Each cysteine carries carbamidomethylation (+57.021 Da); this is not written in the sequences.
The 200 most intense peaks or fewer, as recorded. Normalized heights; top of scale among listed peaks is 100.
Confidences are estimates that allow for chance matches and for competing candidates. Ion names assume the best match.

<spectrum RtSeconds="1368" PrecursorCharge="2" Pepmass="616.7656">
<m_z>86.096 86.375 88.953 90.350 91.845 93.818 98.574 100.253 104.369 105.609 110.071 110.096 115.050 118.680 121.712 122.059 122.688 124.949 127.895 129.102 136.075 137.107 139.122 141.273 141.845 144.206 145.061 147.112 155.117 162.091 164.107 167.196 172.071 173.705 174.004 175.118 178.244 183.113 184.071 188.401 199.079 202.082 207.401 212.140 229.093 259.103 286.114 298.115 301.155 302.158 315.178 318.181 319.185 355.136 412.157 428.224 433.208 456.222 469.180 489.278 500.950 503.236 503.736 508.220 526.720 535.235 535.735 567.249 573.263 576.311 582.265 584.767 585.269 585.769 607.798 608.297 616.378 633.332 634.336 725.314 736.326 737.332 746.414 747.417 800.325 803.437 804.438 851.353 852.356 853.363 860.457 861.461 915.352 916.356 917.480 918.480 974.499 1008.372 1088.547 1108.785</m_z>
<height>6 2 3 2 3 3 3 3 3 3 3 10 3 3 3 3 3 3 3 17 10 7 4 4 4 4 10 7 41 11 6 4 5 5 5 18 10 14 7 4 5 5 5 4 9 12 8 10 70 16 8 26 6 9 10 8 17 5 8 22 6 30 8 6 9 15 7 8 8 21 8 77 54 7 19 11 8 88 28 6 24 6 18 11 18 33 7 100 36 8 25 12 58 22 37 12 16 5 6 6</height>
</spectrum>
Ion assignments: 175.118 = y1 +R; 508.220 = y4 +EGM(+15.99); 800.325 = y6 +YE; 915.352 = y7 +D; 318.181 = b2 +(+26.02)-YK; 433.208 = b3 +D; 725.314 = b5 +YE; 315.178 = y3-CH4SO; 573.263 = y5-CH4SO; 736.326 = y6-CH4SO; 851.353 = y7-CH4SO; 301.155 = b2-NH3; 162.091 = a1; 584.767 = p-CH4SO 2+; 136.075 = immonium Y; 302.158 = b2-NH3 iso1; 319.185 = b2 iso1; 585.269 = p-CH4SO 2+ iso1; 585.769 = p-CH4SO 2+ iso2; 737.332 = y6-CH4SO iso1; 852.356 = y7-CH4SO iso1; 853.363 = y7-CH4SO iso2; 916.356 = y7 iso1
Suggested sequence: (+26.02)-YKDYEEGM(+15.99)R
Chance of being right: 0.55
Measured neutral mass: 1231.517 Da

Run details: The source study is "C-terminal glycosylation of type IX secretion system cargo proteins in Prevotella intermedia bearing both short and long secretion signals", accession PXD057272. Sample organism: Prevotella intermedia ATCC 25611 = DSM 20706. The sample: strain: ATCC 25611; medium: brain-heart infusion and tryptic soy broth with hemin, vitamin K and cysteine; time: 24 h growth. The proteins had been digested by trypsin. These spectra were measured on Orbitrap Fusion Lumos.